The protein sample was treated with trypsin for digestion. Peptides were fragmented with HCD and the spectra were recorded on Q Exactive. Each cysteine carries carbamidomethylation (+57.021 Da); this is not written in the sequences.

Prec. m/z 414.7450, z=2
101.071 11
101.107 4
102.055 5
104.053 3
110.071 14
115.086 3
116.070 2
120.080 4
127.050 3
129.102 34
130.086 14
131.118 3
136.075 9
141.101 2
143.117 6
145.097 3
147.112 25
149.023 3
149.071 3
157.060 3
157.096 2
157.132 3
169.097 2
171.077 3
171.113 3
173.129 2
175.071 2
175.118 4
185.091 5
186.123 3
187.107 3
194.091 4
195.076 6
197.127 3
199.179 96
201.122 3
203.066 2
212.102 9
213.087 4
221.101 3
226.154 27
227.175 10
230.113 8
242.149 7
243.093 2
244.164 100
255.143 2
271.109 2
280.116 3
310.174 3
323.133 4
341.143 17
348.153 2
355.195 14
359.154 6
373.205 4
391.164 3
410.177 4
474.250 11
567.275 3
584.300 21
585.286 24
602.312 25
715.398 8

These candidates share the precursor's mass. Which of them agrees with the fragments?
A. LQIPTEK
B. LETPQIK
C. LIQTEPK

Answer: C

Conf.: probable
Other contenders: LLQTEPK (outside chance)
Interpreted peaks (first sequence):
101.071,immonium Q
101.107,immonium K
102.055,immonium E
129.102,y1-H2O
130.086,y1-NH3
147.112,y1
199.179,a2
212.102,internal-QT-H2O
226.154,y2-H2O
227.175,b2
230.113,internal-QT
242.149,internal-IQ
244.164,y2
341.143,internal-QTE-H2O
355.195,y3-H2O
359.154,internal-QTE
373.205,y3
474.250,y4
584.300,y5-H2O
585.286,y5-NH3
602.312,y5
715.398,y6